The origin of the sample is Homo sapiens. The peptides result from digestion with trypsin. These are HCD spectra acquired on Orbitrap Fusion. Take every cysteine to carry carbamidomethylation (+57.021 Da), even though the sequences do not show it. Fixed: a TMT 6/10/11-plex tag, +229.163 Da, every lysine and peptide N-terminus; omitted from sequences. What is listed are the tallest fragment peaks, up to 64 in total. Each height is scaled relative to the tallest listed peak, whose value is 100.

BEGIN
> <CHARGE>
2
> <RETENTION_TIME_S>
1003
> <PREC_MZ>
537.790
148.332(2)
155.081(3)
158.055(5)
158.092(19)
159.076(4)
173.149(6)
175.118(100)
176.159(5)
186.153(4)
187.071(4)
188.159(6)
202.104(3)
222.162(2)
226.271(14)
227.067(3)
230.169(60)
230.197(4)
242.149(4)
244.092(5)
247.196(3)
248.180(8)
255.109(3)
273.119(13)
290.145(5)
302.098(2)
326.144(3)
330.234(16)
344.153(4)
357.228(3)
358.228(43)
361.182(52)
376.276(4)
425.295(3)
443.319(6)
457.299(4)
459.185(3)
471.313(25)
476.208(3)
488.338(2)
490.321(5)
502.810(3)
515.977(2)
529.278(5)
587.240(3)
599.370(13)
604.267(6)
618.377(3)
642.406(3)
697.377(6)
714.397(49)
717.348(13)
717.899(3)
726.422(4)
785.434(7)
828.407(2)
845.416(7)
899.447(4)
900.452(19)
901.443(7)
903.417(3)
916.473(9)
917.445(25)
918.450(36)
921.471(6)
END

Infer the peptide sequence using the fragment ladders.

Given a precursor m/z of 537.790 and a charge of 2+, the neutral mass equals 1073.565 Da.

Reading the y ions from the C-terminus, with water plus a proton (19.018) as the start:
y1 175.118: +156.100 = R
y2 290.145: +115.027 = D
y3 361.182: +71.037 = A
y4 476.208: +115.026 = D
y5 604.267: +128.059 = Q
y6 717.348: +113.081 = L/I
Remaining mass between the last y ion and MH+: 357.22 = Q with the terminal +229.16

Start at 1.007 (a proton) and follow the b series from the N-terminus:
b1 358.228: +357.221 = Q with the terminal +229.16
b2 471.313: +113.085 = L/I
b3 599.370: +128.057 = Q
b4 714.397: +115.027 = D
b5 785.434: +71.037 = A
b6 900.452: +115.018 = D
MH+ less water exceeds the last b ion by 156.11, corresponding to R

The matched sequence, QIQDADR, has a theoretical mass of 1073.567 Da. Note that the steps do not separate L from I.

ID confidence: very high
Matched peaks: y1 (175.12), tag ion (230.17), y3 (361.18), b4 (714.40), b1 (358.23), b2 (471.31), b6 (900.45), y1-17 (158.09), a1 (330.23), b3 (599.37), y2-17 (273.12), y6 (717.35), b5 (785.43), a2 (443.32), y5 (604.27), b4-17 (697.38), QD internal (244.09), y2 (290.15), precursor-17^2 (529.28), y3-17 (344.15), DA-28 internal (159.08), DA internal (187.07), IQ internal (242.15), y5-17 (587.24), y4 (476.21), y4-17 (459.19), DAD internal (302.10)